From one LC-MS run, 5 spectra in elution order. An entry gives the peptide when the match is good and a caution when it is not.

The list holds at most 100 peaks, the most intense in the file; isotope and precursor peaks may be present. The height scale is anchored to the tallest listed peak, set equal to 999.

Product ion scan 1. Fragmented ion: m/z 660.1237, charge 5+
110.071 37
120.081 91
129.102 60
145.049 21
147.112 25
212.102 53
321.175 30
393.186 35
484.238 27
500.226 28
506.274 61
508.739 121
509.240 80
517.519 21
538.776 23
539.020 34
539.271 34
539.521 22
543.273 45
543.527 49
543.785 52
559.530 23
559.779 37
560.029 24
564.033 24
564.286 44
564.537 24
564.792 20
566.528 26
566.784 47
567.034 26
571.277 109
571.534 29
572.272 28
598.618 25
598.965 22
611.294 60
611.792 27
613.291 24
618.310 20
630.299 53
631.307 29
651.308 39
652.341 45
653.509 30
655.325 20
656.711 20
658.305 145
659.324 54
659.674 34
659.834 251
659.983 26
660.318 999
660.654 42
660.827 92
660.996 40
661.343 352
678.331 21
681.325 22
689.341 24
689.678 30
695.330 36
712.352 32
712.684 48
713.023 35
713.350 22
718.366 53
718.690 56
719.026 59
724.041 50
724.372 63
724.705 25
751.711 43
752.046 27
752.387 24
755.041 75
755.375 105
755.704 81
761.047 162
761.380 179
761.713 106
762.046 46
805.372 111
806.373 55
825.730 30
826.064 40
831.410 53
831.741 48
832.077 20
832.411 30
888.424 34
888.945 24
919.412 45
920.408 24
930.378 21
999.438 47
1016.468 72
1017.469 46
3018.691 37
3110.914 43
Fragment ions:
imm. H: 110.071
imm. F: 120.081
y1-H2O: 129.102
y1: 147.112
int. PN: 212.102
y3: 321.175
b4: 393.186
y4: 484.238
y9-NH3 2+: 500.226
b5: 506.274
y9 2+: 508.739
y9 2+ iso1: 509.240
y5: 571.277
b12 2+: 611.294
b12 2+ iso1: 611.792
prec-NH3 5+: 656.711
y6: 658.305
b20 3+: 689.341
b20 3+ iso1: 689.678
b14 2+: 695.330
b21 3+: 718.366
b22 3+: 761.047
b22 3+ iso1: 761.380
b22 3+ iso2: 761.713
b22 3+ iso3: 762.046
y7: 805.372
y7 iso1: 806.373
b24 3+: 831.410
b24 3+ iso1: 831.741
b24 3+ iso2: 832.077
b24 3+ iso3: 832.411
y8: 919.412
y8 iso1: 920.408
y9-NH3: 999.438
y9: 1016.468
y9 iso1: 1017.469
Potential peptides:
  PSAHLPAGHHSEPAKPVHSQSQPNFSSYSSK (confidence 99%)
Calculated mass: 3295.5759 Da
Explained intensity: 36%
Bonds covered: 14 of 30
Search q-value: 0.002

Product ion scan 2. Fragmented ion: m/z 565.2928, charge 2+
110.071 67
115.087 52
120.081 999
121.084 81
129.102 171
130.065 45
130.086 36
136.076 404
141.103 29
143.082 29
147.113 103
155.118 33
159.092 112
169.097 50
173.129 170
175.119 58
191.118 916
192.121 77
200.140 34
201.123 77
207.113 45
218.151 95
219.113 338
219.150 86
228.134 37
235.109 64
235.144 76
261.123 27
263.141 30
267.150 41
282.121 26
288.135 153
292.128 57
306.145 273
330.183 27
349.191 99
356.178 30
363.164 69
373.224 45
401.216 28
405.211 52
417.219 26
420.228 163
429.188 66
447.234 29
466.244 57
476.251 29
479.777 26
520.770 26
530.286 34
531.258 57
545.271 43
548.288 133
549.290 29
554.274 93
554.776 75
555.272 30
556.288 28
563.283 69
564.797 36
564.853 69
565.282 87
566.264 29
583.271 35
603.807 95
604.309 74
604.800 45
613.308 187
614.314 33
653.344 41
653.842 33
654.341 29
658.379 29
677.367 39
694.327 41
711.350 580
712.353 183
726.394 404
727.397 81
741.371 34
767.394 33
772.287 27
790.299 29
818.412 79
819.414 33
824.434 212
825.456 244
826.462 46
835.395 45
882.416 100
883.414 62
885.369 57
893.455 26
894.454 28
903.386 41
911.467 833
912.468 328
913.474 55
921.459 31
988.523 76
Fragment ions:
imm. F: 120.081
imm. F iso1: 121.084
y1-H2O: 129.102
y1-NH3: 130.086
imm. Y: 136.076
y1: 147.113
a2: 191.118
a2 iso1: 192.121
y2-H2O: 200.140
y2-NH3: 201.123
int. FS-CO: 207.113
y2: 218.151
b2: 219.113
int. FS: 235.109
b3-H2O: 288.135
int. YQ: 292.128
b3: 306.145
y3: 349.191
y6 2+: 356.178
b4-H2O: 401.216
int. LYQ: 405.211
y4: 420.228
y8-H2O 2+: 447.234
int. LYQA: 476.251
y9-H2O 2+: 520.770
y5-NH3: 531.258
y5: 548.288
y5 iso1: 549.290
prec-H2O 2+: 556.288
y6-NH3: 694.327
y6: 711.350
y6 iso1: 712.353
y7: 824.434
y8-H2O: 893.455
y8-H2O iso1: 894.454
y8: 911.467
y8 iso1: 912.468
y8 iso2: 913.474
Potential peptides:
  AFSLYQAMAK (confidence 99%)
Calculated mass: 1128.5638 Da
Explained intensity: 64%
Bonds covered: 8 of 9
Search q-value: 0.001

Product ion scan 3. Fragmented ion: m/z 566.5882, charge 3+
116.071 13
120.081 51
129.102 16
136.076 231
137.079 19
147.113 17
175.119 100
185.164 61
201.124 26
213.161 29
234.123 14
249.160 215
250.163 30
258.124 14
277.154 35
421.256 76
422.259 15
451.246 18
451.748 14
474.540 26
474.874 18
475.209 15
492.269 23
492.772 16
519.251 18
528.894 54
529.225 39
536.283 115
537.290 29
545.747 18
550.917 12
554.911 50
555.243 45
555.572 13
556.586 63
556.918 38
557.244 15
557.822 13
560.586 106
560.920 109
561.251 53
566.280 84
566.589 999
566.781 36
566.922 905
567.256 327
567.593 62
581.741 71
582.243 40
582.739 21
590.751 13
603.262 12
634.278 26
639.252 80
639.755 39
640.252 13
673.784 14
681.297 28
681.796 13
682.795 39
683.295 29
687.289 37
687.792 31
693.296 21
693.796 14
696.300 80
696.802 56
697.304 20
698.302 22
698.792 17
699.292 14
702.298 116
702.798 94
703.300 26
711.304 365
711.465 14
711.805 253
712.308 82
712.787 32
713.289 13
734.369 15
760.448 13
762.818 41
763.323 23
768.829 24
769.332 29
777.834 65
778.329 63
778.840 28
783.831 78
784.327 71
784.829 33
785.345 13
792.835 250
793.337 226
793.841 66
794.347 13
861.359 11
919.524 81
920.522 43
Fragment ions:
imm. F: 120.081
imm. Y: 136.076
imm. Y iso1: 137.079
y1: 175.119
a2: 249.160
a2 iso1: 250.163
b2: 277.154
y3: 421.256
y3 iso1: 422.259
y13 3+: 474.540
y13 3+ iso1: 474.874
y13 3+ iso2: 475.209
y14 3+: 528.894
y14 3+ iso1: 529.225
y4: 536.283
y4 iso1: 537.290
prec-H2O 3+: 560.586
prec-H2O 3+ iso1: 560.920
prec-H2O 3+ iso2: 561.251
prec 3+: 566.589
prec 3+ iso1: 566.922
prec 3+ iso2: 567.256
prec 3+ iso3: 567.593
y10-H2O 2+: 581.741
y10-H2O 2+ iso1: 582.243
y10-H2O 2+ iso2: 582.739
y10 2+: 590.751
y12-H2O 2+: 673.784
y12 2+: 682.795
y12 2+ iso1: 683.295
y13-H2O 2+: 702.298
y13-H2O 2+ iso1: 702.798
y13-H2O 2+ iso2: 703.300
y13 2+: 711.304
y13 2+ iso1: 711.805
y13 2+ iso2: 712.308
y14-H2O 2+: 783.831
y14-H2O 2+ iso1: 784.327
y14-H2O 2+ iso2: 784.829
y14 2+: 792.835
y14 2+ iso1: 793.337
y14 2+ iso2: 793.841
y14 2+ iso3: 794.347
Potential peptides:
  LYGPSSVSFADDFVR plus a calcium ion in place of two protons (+37.947 Da), site not determined (confidence 90%)

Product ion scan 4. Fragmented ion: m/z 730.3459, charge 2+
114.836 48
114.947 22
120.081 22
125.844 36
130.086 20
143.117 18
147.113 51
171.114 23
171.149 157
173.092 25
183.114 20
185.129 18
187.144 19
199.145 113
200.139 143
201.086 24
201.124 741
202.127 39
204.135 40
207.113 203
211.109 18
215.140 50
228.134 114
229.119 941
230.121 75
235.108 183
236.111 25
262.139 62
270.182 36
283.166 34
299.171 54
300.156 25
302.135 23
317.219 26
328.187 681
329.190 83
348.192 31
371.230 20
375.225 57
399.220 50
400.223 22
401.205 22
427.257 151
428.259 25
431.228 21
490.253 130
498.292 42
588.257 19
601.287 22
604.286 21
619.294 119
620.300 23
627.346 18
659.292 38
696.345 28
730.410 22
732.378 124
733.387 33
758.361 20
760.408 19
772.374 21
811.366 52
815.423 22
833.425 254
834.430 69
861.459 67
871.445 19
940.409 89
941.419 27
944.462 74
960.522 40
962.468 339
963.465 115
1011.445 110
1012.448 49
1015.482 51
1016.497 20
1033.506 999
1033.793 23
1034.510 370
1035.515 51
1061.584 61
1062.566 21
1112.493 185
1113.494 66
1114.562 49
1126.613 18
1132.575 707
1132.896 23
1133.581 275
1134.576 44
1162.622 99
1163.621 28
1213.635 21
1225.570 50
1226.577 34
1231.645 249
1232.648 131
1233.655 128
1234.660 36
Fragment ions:
imm. F: 120.081
y1-NH3: 130.086
y1: 147.113
y2: 204.135
a2: 207.113
b2: 235.108
b2 iso1: 236.111
y3: 317.219
b3: 348.192
b4-H2O: 431.228
y11-H2O 2+: 604.286
y6: 696.345
y7: 811.366
y8: 940.409
y8 iso1: 941.419
y9: 1011.445
y9 iso1: 1012.448
y10: 1112.493
y10 iso1: 1113.494
y11: 1225.570
y11 iso1: 1226.577
Potential peptides:
  SFLTAEDCFELGK (confidence 90%)
Calculated mass: 1458.6701 Da
Explained intensity: 13%
Bonds covered: 9 of 12
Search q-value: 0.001

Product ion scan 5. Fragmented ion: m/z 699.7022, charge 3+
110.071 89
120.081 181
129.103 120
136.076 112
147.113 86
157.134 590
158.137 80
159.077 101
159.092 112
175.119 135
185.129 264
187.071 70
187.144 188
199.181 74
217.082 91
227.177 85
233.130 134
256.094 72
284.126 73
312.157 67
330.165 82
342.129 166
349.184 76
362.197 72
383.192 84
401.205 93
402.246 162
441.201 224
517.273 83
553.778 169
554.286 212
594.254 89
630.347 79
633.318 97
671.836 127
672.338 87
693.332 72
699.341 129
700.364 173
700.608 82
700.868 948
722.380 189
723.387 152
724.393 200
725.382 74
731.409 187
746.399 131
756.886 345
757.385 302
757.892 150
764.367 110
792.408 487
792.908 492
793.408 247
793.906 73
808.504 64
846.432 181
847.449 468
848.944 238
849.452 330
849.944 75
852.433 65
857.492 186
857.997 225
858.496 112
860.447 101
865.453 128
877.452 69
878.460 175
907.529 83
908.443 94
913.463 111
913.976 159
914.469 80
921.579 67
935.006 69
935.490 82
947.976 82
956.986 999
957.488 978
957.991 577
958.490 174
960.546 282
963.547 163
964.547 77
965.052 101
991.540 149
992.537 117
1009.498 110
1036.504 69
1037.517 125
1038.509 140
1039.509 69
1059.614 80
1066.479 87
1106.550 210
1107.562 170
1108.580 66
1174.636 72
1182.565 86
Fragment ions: -
Potential peptides: unassigned

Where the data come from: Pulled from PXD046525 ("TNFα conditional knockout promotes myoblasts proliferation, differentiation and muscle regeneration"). Sample species: Mus musculus. The study asks how loss of TNFα in muscle affects myoblast differentiation and which proteins in the TNFα pathway change. Primary myoblasts from floxed control and TNFα conditional knockout mice were differentiated for 2 days, and their nuclear and cytoplasmic proteins were profiled separately. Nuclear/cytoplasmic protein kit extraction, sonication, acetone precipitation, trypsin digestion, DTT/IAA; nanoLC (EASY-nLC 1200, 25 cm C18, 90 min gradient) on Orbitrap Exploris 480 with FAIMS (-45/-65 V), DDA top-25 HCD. Sample conditions: material: primary myoblasts; genotype: floxed control (Tnf flox); time: 2 days differentiation; extract: nuclear protein fraction. Proteins were cut into peptides with trypsin. Spectra were recorded on Orbitrap Exploris 480 using HCD fragmentation.